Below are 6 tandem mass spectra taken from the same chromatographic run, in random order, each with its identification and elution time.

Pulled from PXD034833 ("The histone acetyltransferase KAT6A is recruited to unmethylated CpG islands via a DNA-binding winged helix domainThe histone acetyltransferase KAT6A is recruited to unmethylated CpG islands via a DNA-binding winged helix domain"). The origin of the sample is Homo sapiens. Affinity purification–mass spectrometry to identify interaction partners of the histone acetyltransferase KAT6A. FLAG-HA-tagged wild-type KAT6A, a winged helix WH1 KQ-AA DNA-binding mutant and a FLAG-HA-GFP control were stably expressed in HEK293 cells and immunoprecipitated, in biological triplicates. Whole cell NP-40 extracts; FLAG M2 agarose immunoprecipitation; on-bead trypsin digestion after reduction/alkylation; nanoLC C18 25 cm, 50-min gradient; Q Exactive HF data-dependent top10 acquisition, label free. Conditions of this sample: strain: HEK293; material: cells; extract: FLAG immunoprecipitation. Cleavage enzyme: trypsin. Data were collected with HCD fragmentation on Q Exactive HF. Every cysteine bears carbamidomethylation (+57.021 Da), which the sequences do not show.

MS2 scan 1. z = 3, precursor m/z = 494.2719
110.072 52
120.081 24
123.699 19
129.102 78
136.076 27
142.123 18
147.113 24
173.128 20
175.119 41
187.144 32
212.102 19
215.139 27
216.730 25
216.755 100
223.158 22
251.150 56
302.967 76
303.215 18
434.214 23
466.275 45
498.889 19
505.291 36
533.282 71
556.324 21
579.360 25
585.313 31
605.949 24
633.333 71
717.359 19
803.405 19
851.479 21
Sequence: RYNVPNSAIYKR
Conf.: confident, 99%
Fragment annotation:
* 136.076 = immonium Y
* 175.119 = y1
* 303.215 = y2
* 434.214 = b3
* 466.275 = y3
* 505.291 = a4
* 533.282 = b4
* 579.360 = y4
* 851.479 = y7
Recorded at 38.5 min

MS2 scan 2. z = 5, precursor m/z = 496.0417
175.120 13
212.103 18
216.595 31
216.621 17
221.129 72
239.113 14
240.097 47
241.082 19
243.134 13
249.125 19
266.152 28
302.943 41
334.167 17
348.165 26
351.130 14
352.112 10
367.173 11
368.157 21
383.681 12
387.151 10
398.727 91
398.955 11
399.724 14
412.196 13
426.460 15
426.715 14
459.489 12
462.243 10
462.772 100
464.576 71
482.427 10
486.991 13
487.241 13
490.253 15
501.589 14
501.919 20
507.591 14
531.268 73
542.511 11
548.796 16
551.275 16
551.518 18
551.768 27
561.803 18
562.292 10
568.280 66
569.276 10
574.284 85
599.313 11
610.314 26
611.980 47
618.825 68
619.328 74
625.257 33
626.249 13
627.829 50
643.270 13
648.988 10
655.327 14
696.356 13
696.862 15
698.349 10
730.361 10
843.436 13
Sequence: QQQEELEAEHGTGDKPAAPRER
Conf.: confident, 99%
Fragment annotation:
* 175.120 = y1
* 239.113 = b2-H2O
* 240.097 = b2-NH3
* 243.134 = EL internal
* 266.152 = y7^3
* 367.173 = b3-H2O
* 368.157 = b3-NH3
* 387.151 = QEE internal
* 398.727 = y7^2
* 462.772 = y8^2
* 464.576 = y13^3
* 507.591 = y14^3
* 531.268 = y15^3
* 548.796 = y10^2
* 574.284 = y16^3
* 599.313 = y11^2
* 611.980 = y17^3
* 618.825 = y12-H2O^2
* 619.328 = y12-H2O^2 isotope
* 625.257 = b5-H2O
* 626.249 = b5-NH3
* 627.829 = y12^2
* 643.270 = b5
* 696.356 = y13^2
* 696.862 = y13^2 isotope
Recorded at 34.5 min

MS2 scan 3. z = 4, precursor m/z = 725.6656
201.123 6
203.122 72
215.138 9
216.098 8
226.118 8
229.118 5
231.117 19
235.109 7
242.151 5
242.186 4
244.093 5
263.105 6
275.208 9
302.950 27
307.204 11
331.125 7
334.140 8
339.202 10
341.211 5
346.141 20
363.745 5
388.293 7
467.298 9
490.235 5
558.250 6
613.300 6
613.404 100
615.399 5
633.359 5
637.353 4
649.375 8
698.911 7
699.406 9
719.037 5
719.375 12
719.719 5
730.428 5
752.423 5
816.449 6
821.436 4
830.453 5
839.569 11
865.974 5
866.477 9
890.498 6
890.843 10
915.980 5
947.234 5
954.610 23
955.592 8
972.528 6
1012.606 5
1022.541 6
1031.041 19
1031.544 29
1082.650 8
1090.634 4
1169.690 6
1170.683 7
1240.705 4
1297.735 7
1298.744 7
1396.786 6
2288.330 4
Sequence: MVDFAGVKDKVTLVVGASQDIIPQLKK
Conf.: confident, 99%
Fragment annotation:
* 201.123 = VT internal
* 203.122 = a2
* 215.138 = TL internal
* 216.098 = SQ internal
* 226.118 = PQ internal
* 229.118 = DI internal
* 231.117 = b2
* 242.151 = QL internal
* 242.186 = LK internal
* 244.093 = QD internal
* 275.208 = y2
* 307.204 = y5^2
* 331.125 = SQD internal
* 334.140 = DFA internal
* 339.202 = IPQ internal
* 346.141 = b3
* 363.745 = y6^2
* 388.293 = y3
* 467.298 = PQLK internal
* 613.404 = y5
* 649.375 = y12^2
* 698.911 = y13^2
* 752.423 = b14^2
* 830.453 = b16^2
* 839.569 = y7
* 865.974 = b17^2
* 866.477 = b17^2 isotope
* 890.498 = y25^3
* 954.610 = y8
* 1022.541 = b20-NH3^2
* 1031.041 = b20^2
* 1031.544 = b20^2 isotope
* 1082.650 = y9
* 1090.634 = y20^2
* 1169.690 = y10
* 1170.683 = y10 isotope
* 1240.705 = y11
* 1297.735 = y12
* 1298.744 = y12 isotope
Recorded at 71.9 min

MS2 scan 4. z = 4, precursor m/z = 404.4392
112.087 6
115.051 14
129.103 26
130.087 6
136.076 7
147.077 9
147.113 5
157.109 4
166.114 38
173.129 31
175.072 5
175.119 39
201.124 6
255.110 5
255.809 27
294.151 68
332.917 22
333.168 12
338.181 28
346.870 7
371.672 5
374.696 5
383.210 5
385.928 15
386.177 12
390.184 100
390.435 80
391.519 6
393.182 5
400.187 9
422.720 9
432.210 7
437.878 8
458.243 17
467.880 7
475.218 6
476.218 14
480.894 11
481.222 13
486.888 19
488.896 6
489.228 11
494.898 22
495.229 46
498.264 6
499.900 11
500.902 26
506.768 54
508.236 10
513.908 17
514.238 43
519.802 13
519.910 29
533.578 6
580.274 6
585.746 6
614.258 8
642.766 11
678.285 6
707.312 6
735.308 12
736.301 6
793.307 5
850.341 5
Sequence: GGGDRYEDRYDRR
Conf.: confident, 98%
Fragment annotation:
* 112.087 = immonium R-NH3
* 115.051 = b2
* 136.076 = immonium Y
* 157.109 = y1-H2O
* 166.114 = y2^2
* 175.119 = y1
* 255.809 = y5^3
* 294.151 = y6^3
* 374.696 = y5-NH3^2
* 383.210 = y5^2
* 386.177 = GGDR internal
* 390.184 = y12^4
* 390.435 = y12^4 isotope
* 391.519 = y8^3
* 400.187 = prec-NH3^4
* 432.210 = y6-NH3^2
* 500.902 = y11^3
* 519.910 = y12^3
* 642.766 = b11^2
* 707.312 = a7
* 735.308 = b7
* 850.341 = b8
Recorded at 23.4 min

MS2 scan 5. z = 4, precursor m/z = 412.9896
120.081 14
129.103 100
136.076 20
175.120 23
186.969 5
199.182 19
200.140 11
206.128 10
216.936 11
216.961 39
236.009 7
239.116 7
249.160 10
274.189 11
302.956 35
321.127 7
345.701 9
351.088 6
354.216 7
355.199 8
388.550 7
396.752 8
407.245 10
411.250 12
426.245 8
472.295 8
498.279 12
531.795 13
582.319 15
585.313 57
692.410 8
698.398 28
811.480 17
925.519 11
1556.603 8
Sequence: MKLLTHNLLSSHVR
Conf.: confident, 99%
Fragment annotation:
* 175.120 = y1
* 206.128 = y3^2
* 274.189 = y2
* 388.550 = y10^3
* 411.250 = y3
* 426.245 = y11^3
* 498.279 = y4
* 531.795 = y9^2
* 582.319 = y10^2
* 585.313 = y5
* 698.398 = y6
* 811.480 = y7
* 925.519 = y8
Recorded at 46.5 min

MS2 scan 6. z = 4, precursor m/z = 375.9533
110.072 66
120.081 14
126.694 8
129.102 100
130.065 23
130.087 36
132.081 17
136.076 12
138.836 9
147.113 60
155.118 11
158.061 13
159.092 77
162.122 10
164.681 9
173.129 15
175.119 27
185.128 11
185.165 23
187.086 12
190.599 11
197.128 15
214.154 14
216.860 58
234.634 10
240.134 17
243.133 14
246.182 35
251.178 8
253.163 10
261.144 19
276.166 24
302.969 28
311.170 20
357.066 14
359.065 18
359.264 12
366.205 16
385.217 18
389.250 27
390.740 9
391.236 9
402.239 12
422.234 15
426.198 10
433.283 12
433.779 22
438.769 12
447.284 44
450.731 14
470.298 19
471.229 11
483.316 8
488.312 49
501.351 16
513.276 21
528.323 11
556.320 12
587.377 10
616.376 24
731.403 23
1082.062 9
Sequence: IRDQAWDDVVRK
Conf.: confident, 98%
Fragment annotation:
* 129.102 = y1-H2O
* 130.087 = y1-NH3
* 147.113 = y1
* 159.092 = immonium W
* 251.178 = y4^2
* 253.163 = b2-NH3
* 366.205 = y6^2
* 385.217 = b3
* 450.731 = y7-NH3^2
* 471.229 = RDQA internal
* 501.351 = y4
* 513.276 = b4
* 616.376 = y5
* 731.403 = y6
Recorded at 43.4 min